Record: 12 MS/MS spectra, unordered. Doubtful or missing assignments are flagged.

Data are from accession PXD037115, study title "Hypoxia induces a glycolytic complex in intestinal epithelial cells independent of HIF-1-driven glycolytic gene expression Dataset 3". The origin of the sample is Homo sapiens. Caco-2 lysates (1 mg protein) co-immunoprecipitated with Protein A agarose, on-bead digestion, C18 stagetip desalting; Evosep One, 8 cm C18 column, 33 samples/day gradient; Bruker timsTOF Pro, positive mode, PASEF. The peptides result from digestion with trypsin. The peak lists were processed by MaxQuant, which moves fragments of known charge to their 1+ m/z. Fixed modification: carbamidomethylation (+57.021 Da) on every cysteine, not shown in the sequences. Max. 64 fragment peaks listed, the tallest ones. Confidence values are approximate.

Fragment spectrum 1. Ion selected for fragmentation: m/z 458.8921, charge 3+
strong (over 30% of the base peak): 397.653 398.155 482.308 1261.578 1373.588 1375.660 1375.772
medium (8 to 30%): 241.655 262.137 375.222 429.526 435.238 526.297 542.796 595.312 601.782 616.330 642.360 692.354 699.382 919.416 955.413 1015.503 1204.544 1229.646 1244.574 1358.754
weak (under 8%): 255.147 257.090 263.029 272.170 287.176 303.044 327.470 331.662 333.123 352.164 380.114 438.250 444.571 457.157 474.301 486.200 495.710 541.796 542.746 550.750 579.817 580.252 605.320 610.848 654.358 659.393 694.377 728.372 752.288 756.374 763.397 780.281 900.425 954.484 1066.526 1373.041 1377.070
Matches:
* IGGNEGIDVPIPR with a calcium ion in place of two protons (+37.947 Da) (unlocalised), probability 30%
Fragment assignments:
| m/z | ion |
|---|---|
| 272.170 | y2 |
| 482.308 | y4 |
| 241.655 | y4++ |
| 1204.544 | y11 |
| 1261.578 | y12 |
| 255.147 | y2-NH3 |
| 1015.503 | y9-H2O |
| 1244.574 | y12-NH3 |

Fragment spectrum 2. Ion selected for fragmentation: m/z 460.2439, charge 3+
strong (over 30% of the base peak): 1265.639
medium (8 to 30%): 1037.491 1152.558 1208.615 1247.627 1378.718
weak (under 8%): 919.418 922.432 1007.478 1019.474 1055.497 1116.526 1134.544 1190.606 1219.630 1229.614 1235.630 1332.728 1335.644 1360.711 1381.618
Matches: unassigned

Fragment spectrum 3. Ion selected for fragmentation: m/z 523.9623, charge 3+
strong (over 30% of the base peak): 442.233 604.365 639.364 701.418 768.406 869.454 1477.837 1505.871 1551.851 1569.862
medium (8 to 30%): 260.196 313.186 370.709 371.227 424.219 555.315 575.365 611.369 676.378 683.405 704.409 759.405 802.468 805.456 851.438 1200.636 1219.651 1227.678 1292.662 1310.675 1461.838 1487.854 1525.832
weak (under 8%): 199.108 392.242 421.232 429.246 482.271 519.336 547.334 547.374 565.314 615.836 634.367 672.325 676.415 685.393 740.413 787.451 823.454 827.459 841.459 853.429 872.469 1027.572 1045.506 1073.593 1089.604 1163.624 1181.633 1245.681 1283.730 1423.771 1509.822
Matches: none found

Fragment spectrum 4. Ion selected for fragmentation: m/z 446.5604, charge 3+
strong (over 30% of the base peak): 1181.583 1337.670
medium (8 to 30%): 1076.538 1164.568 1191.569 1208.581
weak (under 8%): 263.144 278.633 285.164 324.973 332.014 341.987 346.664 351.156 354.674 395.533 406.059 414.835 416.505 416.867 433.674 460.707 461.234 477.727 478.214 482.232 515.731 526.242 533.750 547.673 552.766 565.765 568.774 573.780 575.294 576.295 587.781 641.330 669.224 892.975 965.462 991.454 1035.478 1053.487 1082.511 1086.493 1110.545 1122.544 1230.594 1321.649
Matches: no reliable match

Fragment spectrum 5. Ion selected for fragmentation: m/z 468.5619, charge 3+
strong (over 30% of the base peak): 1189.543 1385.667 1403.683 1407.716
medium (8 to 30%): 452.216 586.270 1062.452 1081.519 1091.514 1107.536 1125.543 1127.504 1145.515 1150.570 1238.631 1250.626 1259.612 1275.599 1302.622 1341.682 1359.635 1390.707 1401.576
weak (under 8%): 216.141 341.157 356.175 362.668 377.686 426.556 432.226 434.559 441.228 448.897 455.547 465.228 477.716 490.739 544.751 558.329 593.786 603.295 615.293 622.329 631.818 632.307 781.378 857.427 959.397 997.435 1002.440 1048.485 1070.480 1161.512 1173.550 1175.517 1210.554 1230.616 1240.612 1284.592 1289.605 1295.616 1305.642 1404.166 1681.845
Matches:
* TLTLVDTGIGM[+15.9949]TK with a calcium ion in place of two protons (+37.947 Da) (unlocalised), probability 30%
* TLTIVDTGIGM[+15.9949]TK plus a calcium ion in place of two protons (+37.947 Da), site not determined, probability 10%
The I/L forms fit the peaks equally well.
Fragment assignments for the first candidate:
| m/z | ion |
|---|---|
| 452.216 | y4 |
| 544.751 | y10++ |
| 1189.543 | y11 |
| 1302.622 | y12 |
| 1070.480 | y10-H2O |
| 1125.543 | y11-CH4SO |
| 586.270 | y11-H2O++ |
| 1238.631 | y12-CH4SO |
| 1403.683 | prec |

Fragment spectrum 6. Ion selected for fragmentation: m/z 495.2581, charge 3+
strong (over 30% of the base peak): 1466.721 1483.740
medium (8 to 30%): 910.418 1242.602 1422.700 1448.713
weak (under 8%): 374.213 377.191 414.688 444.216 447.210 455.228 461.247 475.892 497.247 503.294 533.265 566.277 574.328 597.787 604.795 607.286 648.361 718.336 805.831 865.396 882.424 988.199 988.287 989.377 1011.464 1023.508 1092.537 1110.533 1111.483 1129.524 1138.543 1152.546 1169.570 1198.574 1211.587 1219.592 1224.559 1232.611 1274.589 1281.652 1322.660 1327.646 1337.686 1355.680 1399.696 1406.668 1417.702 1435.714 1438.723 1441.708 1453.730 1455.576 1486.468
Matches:
* QLLTLSSELSQAR + a potassium ion in place of a proton (+37.956 Da) (site open), probability 40%
Fragment assignments:
| m/z | ion |
|---|---|
| 374.213 | y3 |
| 461.247 | y4 |
| 574.328 | y5 |
| 414.688 | y7++ |
| 1129.524 | y10 |
| 1242.602 | y11 |
| 1355.680 | y12 |
| 910.418 | b8 |
| 1023.508 | b9 |
| 1110.533 | b10 |
| 444.216 | y4-NH3 |
| 1011.464 | y9-NH3 |
| 1337.686 | y12-H2O |
| 1092.537 | b10-H2O |
| 882.424 | a8 |
| 1483.740 | prec |

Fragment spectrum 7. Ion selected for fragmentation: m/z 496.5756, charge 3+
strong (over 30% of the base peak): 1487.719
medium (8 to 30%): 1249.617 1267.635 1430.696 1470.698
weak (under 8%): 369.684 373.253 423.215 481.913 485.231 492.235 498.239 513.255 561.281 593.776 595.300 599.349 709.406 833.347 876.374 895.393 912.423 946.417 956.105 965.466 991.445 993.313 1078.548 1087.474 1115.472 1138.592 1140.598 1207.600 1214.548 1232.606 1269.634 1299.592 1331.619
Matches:
* GYELLFQPEVVR plus a calcium ion in place of two protons (+37.947 Da), site not determined, probability 90%
Organism: Homo sapiens
Fragment assignments:
| m/z | ion |
|---|---|
| 373.253 | y3 |
| 912.423 | y7 |
| 513.255 | y8++ |
| 1138.592 | y9 |
| 1267.635 | y10 |
| 423.215 | y10+++ |
| 1430.696 | y11 |
| 1115.472 | b9 |
| 1214.548 | b10 |
| 895.393 | y7-NH3 |
| 561.281 | y9-NH3++ |
| 1249.617 | y10-H2O |
| 1087.474 | a9 |
| 1487.719 | prec |

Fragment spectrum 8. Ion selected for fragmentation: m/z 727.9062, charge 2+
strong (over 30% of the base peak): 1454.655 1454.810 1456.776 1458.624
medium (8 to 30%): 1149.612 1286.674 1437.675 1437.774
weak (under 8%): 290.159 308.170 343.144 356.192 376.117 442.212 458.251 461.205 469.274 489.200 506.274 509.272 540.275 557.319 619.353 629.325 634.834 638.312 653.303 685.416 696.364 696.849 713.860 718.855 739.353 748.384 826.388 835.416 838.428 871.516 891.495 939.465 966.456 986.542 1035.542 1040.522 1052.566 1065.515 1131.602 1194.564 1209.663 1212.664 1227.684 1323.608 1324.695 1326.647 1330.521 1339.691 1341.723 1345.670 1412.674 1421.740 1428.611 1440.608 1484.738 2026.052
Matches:
* LNQIDSVKVWPR, probability 90%
PTMs: none | Organism: Bos taurus | Peptide ends: one end was not made by the enzyme
Fragment assignments:
| m/z | ion |
|---|---|
| 458.251 | y3 |
| 557.319 | y4 |
| 685.416 | y5 |
| 871.516 | y7 |
| 986.542 | y8 |
| 1227.684 | y10 |
| 1341.723 | y11 |
| 356.192 | b3 |
| 469.274 | b4 |
| 1209.663 | y10-H2O |
| 1324.695 | y11-NH3 |
| 1454.810 | prec |

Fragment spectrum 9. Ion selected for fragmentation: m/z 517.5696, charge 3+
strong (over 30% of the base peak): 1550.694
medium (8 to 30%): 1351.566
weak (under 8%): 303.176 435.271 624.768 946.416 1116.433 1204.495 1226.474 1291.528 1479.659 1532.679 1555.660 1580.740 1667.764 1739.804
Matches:
* AKFEELNMDLFR + a calcium ion in place of two protons (+37.947 Da) (site open), probability 40%
Fragment assignments:
| m/z | ion |
|---|---|
| 435.271 | y3 |
| 1204.495 | y9 |
| 1351.566 | y10 |
| 1479.659 | y11 |
| 1116.433 | b9 |
| 1550.694 | prec |

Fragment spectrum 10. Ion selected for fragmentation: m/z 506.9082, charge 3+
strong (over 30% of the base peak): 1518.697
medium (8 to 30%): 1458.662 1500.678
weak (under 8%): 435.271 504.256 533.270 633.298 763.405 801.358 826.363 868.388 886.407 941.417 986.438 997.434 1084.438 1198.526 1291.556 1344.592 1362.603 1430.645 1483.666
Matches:
* ARFEELNADLFR with a potassium ion in place of a proton (+37.956 Da); the site is not settled, probability 40%
Fragment assignments:
| m/z | ion |
|---|---|
| 435.271 | y3 |
| 886.407 | y7 |
| 1291.556 | y10 |
| 504.256 | b4 |
| 633.298 | b5 |
| 1084.438 | b9 |
| 1344.592 | b11 |
| 997.434 | y8-H2O |
| 1430.645 | y11-NH3 |
| 1518.697 | prec |

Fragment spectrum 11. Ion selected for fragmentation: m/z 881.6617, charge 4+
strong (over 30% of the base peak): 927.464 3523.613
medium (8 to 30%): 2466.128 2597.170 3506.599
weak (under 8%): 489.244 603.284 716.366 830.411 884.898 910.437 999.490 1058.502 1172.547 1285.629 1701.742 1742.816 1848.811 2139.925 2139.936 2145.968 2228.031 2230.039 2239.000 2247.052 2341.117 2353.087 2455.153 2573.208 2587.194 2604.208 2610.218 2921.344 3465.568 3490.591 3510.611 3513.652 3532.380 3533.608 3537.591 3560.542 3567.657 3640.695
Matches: no reliable match

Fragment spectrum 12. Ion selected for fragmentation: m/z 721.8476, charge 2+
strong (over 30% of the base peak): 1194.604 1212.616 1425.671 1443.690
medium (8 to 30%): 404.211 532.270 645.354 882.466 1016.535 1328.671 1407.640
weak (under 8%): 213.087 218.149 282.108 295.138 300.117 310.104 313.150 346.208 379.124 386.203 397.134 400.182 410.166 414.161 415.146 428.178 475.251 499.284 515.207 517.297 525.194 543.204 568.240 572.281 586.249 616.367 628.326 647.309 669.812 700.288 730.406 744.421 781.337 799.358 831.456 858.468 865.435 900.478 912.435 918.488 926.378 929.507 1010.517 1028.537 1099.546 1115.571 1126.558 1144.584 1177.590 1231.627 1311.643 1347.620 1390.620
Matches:
* DDPSQS[-18.0106]TNVLGEAK, probability 85%
PTMs: dehydration on S6 | Organism: Staphylococcus aureus
Fragment assignments:
| m/z | ion |
|---|---|
| 218.149 | y2 |
| 404.211 | y4 |
| 517.297 | y5 |
| 616.367 | y6 |
| 730.406 | y7 |
| 831.456 | y8 |
| 900.478 | y9 |
| 1028.537 | y10 |
| 1115.571 | y11 |
| 1212.616 | y12 |
| 415.146 | b4 |
| 543.204 | b5 |
| 926.378 | b9 |
| 386.203 | y4-H2O |
| 499.284 | y5-H2O |
| 882.466 | y9-H2O |
| 1010.517 | y10-H2O |
| 1194.604 | y12-H2O |
| 310.104 | b3-H2O |
| 397.134 | b4-H2O |
| 525.194 | b5-H2O |
| 300.117 | a3 |
| 515.207 | a5 |
| 213.087 | int(DP) |
| 295.138 | int(PSQ-H2O) |
| 313.150 | int(PSQ) |
| 428.178 | int(DPSQ) |